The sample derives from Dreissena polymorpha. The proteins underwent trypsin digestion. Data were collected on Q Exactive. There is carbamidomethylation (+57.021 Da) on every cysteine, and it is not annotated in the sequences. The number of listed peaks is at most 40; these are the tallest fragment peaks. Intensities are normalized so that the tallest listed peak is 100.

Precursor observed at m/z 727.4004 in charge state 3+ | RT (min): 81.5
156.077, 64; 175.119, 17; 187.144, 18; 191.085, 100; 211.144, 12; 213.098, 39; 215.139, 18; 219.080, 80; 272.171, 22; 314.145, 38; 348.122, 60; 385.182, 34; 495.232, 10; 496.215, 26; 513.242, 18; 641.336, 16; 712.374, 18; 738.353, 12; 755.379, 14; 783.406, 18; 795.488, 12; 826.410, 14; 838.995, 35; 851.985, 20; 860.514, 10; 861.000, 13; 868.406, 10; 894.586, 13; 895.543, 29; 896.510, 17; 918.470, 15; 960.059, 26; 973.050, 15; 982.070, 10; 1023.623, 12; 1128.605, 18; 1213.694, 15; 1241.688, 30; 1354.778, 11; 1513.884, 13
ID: SMELSTLRPLILAAK[Carbamyl]QATGH - 0.80
Measured neutral mass: 2179.179 Da
Assigned peaks:
ion	m/z
y1	156.077
y2	213.098
y3	314.145
y4	385.182
y5	513.242
y7	755.379
y8	826.410
b2	219.080
b3	348.122
b8	918.470
b10	1128.605
b11	1241.688
b12	1354.778
y5-H2O	495.232
y5-NH3	496.215
y7-NH3	738.353
y14-H2O	1513.884
y16-NH3++	851.985
y18-NH3++	973.050
a2	191.085
a11	1213.694
TL-CO internal	187.144
PL internal	211.144
TL internal	215.139